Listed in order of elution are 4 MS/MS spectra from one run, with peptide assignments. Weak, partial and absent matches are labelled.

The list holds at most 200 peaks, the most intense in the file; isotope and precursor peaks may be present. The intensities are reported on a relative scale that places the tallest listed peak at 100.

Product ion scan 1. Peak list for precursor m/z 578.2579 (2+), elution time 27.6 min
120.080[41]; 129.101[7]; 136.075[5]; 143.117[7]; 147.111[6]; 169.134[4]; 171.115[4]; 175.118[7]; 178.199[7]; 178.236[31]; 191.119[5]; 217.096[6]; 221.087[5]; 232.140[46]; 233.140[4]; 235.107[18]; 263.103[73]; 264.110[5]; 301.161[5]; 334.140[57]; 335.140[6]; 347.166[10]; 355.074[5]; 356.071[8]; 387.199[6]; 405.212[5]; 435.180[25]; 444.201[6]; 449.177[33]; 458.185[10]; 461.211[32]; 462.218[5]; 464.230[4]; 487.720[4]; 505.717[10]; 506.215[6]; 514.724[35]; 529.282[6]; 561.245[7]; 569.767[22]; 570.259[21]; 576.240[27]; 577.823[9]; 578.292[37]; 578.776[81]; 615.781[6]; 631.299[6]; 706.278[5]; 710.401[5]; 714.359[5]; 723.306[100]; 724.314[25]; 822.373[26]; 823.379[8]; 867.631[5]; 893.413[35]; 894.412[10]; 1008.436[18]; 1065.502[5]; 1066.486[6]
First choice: FDAVFDNN[+0.9840]GR [0.99]
Monoisotopic mass: 1154.4993 Da; Precursor error: +1.7 ppm; Bond coverage: 9 of 9
Annotation:
y(1): 175.118
y(2): 232.140
y(3): 347.166
y(4): 461.211
y(5): 576.240
y(6): 723.306
y(7): 822.373
y(8): 893.413
y(9): 1008.436
b(2): 263.103
b(3): 334.140
y(6)-NH3: 706.278
a(2): 235.107
imm. F: 120.080
b(3) iso1: 335.140
y(4) iso1: 462.218
y(6) iso1: 724.314
y(7) iso1: 823.379
y(8) iso1: 894.412

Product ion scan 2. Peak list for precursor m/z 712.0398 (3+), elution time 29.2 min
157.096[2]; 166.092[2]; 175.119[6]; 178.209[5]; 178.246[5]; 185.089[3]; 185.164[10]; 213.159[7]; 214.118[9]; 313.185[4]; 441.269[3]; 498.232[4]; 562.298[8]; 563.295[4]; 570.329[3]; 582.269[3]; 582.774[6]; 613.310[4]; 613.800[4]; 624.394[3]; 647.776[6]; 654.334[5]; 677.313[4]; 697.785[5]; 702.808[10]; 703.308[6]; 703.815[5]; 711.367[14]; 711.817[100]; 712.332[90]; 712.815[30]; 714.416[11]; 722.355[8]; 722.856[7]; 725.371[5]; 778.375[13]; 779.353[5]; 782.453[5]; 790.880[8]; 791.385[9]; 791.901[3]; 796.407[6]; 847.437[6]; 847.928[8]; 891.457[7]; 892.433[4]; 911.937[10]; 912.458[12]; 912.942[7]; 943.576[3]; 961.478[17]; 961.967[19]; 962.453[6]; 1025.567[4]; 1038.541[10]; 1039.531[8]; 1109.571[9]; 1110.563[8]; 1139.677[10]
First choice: VLVELHAQSPEIAAGVHEGR and a sodium ion in place of a proton (+21.982 Da), position not fixed by the fragments [0.90]
Annotation:
y(1): 175.119
y(4): 498.232
y(6): 654.334
y(7): 725.371
y(8): 796.407
y(14)(2+): 722.355
y(15)(2+): 790.880
y(16)(2+): 847.437
y(17)(2+): 911.937
y(18)(2+): 961.478
b(2): 213.159
b(4): 441.269
b(11)(2+): 613.310
y(12)-H2O(2+): 613.800
a(2): 185.164
internal-IAAG: 313.185
y(14)(2+) iso1: 722.856
y(15)(2+) iso1: 791.385

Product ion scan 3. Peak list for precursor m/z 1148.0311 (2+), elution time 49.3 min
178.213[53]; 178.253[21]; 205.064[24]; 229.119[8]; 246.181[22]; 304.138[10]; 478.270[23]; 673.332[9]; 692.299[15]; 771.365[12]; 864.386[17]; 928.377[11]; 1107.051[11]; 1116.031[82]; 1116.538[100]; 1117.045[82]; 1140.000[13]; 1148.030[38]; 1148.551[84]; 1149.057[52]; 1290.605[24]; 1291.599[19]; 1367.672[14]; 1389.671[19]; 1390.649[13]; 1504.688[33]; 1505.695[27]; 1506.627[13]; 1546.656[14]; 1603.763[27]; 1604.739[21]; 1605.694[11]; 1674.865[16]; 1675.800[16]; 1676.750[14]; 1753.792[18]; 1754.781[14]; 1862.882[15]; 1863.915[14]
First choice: GM[+15.9949]VESTAVDVSMTTVVGDTMVK with a sodium ion in place of a proton (+21.982 Da); the site is not settled [0.40]; other [0.60]
Annotation:
y(2): 246.181
y(4): 478.270
y(7): 771.365
y(12): 1290.605
y(13): 1389.671
y(14): 1504.688
y(15): 1603.763
y(18): 1862.882
b(2): 205.064
b(3): 304.138
b(7): 692.299
b(18)-CH4SO: 1753.792
precursor-CH4SO(2+): 1116.031
precursor(2+): 1148.030
precursor-CH4SO(2+) iso1: 1116.538
precursor-CH4SO(2+) iso2: 1117.045
y(12) iso1: 1291.599
y(14) iso1: 1505.695
b(18)-CH4SO iso1: 1754.781

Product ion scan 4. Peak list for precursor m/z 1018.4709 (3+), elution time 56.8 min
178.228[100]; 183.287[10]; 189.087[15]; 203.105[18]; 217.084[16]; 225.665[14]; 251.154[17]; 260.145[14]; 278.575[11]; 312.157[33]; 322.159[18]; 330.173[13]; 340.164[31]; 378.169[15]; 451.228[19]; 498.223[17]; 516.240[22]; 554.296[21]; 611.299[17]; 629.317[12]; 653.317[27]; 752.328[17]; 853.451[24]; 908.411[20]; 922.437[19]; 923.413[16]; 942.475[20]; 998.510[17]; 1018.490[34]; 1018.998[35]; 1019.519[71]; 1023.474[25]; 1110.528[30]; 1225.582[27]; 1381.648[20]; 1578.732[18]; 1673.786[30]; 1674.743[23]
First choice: DTIEGLVDYMKDPTSYDGAESIAELHPS [0.90]
Monoisotopic mass: 3052.3859 Da; Precursor error: +1.6 ppm; Bond coverage: 12 of 27
Annotation:
y(2): 203.105
y(3): 340.164
y(6): 653.317
y(8): 853.451
y(11): 1110.528
y(12): 1225.582
y(16): 1673.786
b(2): 217.084
b(3): 330.173
b(5): 516.240
b(6): 629.317
b(14): 1578.732
y(3)-H2O: 322.159
b(3)-H2O: 312.157
b(5)-H2O: 498.223
b(6)-H2O: 611.299
a(2): 189.087
internal-LH: 251.154
internal-MK: 260.145
internal-VDY: 378.169

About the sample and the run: The sample is from Pyropia haitanensis. Conditions of this sample: material: thalli; treatment: desiccation to 5% relative water content. Cleaved with trypsin. Fragmentation by HCD; spectra measured on Orbitrap Fusion Lumos.